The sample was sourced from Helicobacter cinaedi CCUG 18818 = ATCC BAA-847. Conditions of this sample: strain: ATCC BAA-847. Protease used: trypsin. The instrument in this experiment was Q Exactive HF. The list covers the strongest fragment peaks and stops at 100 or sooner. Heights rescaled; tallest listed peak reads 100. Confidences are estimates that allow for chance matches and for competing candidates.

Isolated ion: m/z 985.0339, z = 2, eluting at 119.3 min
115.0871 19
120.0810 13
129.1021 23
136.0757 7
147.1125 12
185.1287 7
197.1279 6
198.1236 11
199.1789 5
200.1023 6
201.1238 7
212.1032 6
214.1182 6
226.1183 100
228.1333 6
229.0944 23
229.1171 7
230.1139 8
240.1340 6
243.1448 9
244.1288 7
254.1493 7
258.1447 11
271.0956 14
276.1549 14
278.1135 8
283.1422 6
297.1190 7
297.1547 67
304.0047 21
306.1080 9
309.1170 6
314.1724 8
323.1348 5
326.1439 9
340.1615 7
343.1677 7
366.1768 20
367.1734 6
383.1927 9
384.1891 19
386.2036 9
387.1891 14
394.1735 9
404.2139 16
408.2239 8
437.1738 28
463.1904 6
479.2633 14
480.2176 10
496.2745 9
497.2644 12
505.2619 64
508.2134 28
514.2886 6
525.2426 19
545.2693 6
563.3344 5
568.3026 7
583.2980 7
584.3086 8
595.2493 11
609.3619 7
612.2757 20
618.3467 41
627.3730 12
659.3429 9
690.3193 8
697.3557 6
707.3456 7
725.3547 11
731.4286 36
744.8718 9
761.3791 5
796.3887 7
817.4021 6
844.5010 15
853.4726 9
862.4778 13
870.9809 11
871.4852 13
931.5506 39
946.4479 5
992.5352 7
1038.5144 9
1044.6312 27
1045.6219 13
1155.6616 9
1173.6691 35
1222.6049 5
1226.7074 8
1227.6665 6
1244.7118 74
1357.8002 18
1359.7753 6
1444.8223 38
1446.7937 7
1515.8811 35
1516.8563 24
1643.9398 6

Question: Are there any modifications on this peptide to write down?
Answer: No, none to report.

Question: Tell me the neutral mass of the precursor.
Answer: A neutral mass of 1968.053 Da follows from (m/z − 1.00728) × 2.

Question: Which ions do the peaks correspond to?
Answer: 147.1125 is y1 +K | 276.1549 is y2 +E | 404.2139 is y3 +Q | 505.2619 is y4 +T | 618.3467 is y5 +L | 731.4286 is y6 +L | 844.5010 is y7 +L | 931.5506 is y8 +S | 1044.6312 is y9 +L | 1173.6691 is y10 +E | 1244.7118 is y11 +A | 1357.8002 is y12 +I | 1444.8223 is y13 +S | 1515.8811 is y14 +A | 1643.9398 is y15 +Q | 870.9809 is y16^2+ +P | 229.0944 is b3 +GGN | 326.1439 is b4 +P | 525.2426 is b6 +QA | 612.2757 is b7 +S | 725.3547 is b8 +I | 796.3887 is b9 +A | 1038.5144 is b11 +EL | 129.1021 is y1-H2O | 258.1447 is y2-H2O | 386.2036 is y3-H2O | 387.1891 is y3-NH3 | 1155.6616 is y10-H2O | 1226.7074 is y11-H2O | 1227.6665 is y11-NH3 | 862.4778 is y16-NH3^2+ | 309.1170 is b4-NH3 | 437.1738 is b5-NH3 | 508.2134 is b6-NH3 | 595.2493 is b7-NH3 | 707.3456 is b8-H2O | 1446.7937 is b15-H2O | 185.1287 is internal IA | 198.1236 is internal PQ-CO | 200.1023 is internal QA | 201.1238 is internal SI | 212.1032 is internal NP | 226.1183 is internal PQ | 230.1139 is internal TQ | 297.1547 is internal PQA | 314.1724 is internal IAE | 340.1615 is internal NPQ | 384.1891 is internal PQAS | 871.4852 is y16^2+ isotope

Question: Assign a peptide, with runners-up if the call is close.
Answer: GGNPQASIAELSLLLTQEK
Match confidence: 0.99